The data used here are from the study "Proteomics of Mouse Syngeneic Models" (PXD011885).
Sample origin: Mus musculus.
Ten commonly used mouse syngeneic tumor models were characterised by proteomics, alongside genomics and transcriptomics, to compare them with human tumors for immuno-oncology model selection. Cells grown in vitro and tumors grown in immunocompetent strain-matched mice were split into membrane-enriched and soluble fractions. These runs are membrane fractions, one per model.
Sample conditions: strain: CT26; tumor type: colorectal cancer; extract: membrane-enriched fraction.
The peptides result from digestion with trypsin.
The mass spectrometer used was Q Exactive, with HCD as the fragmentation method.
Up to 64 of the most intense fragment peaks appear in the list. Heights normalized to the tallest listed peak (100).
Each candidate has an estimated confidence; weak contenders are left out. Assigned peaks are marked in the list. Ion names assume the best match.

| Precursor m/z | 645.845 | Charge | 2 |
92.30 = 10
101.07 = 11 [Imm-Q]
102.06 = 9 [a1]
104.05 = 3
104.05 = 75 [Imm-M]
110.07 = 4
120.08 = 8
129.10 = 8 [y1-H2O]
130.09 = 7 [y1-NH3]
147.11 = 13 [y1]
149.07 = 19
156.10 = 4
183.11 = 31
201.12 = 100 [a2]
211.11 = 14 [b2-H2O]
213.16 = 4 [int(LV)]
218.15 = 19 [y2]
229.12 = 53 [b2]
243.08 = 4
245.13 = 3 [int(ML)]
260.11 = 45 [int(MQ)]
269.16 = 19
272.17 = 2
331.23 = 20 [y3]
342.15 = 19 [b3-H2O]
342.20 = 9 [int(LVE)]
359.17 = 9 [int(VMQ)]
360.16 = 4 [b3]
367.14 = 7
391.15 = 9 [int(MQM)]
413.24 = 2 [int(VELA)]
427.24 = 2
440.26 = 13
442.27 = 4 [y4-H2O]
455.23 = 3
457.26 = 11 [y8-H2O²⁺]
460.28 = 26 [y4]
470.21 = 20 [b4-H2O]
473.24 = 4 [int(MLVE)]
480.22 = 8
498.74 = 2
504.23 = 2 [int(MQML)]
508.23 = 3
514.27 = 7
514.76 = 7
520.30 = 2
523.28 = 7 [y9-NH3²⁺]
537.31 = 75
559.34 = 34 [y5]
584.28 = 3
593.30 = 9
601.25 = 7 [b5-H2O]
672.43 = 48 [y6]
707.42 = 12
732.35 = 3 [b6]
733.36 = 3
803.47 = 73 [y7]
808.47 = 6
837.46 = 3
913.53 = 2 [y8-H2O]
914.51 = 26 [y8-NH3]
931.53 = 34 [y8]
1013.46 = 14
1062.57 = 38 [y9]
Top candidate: EVMQMLVELAK, very strong
Mods: none | Formula: C56H99N13O17S2 | Bonds covered: 9 of 10 | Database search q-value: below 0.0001 | Observed mass: 1289.675 Da | Residues whose order the peaks leave open: E1-V2
Another precursor seems to contribute: DNHLLGTFDLTGIPPAPR, 3+, precursor 645.34. Ions: 272.17 y2; 367.14 b3; 440.26 y4; 480.22 b4; 537.31 y5; 593.30 b5; 707.42 y7; 808.47 y8; 1013.46 b9